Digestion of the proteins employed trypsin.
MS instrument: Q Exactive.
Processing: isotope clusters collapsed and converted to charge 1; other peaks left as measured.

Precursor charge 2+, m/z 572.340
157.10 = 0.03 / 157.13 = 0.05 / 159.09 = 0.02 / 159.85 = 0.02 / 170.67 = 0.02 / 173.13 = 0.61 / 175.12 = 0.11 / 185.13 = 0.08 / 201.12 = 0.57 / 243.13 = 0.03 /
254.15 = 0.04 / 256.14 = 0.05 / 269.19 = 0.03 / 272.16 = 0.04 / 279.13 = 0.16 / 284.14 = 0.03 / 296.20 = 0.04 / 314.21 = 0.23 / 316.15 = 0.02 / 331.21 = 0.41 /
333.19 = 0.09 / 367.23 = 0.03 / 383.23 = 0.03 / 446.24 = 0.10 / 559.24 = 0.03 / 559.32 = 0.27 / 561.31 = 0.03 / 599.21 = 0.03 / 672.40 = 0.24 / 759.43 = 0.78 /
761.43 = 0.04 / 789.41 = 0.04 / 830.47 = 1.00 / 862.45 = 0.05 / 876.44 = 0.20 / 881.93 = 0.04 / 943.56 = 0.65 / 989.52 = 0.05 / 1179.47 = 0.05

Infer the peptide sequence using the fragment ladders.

In neutral form, the 2+ precursor at m/z 572.340 has a mass of 1142.665 Da.

The y-ion series, read from the C-terminus, with a start of 19.018 (water plus a proton):
y1 175.12: +156.10 = R
y(n) 331.21: +156.09 = a gap that may be R, or G + V (this step gives no order)
y(n) 446.24: +115.03 = D
y(n) 559.32: +113.08 = L/I
y(n) 672.40: +113.08 = L/I
y(n) 759.43: +87.03 = S
y(n) 830.47: +71.04 = A
y(n) 943.56: +113.09 = L/I
Taking the last y ion from MH+ leaves 200.11 = a gap that may be L/I + S, or T + V (this step gives no order)

b series (read from the N-terminus; start 1.007, a proton):
b2 201.12: +200.11 = a gap that may be L/I + S, or T + V (this step gives no order)
b3 314.21: +113.09 = L/I

The steps fix <gap 200.11>LASLLD<gap 156.09>R, where a mass stands for residues that they leave open. Any L could be I.

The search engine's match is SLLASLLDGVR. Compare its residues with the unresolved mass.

200.11: SL, 200.116 by calculation
156.09: GV, 156.090 by calculation
Calculated mass 1142.666 Da; observed 1142.665 Da.

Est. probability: 99%
Peak assignments:
157.10  internal-GV
157.13  internal-LA-28
173.13  a_2
175.12  y_1
185.13  internal-LA
201.12  b_2
254.15  internal-LAS-18
272.16  internal-LAS
296.20  b_3-18
314.21  b_3
331.21  y_3
367.23  b_4-18
446.24  y_4
559.32  y_5
672.40  y_6
759.43  y_7
830.47  y_8
943.56  y_9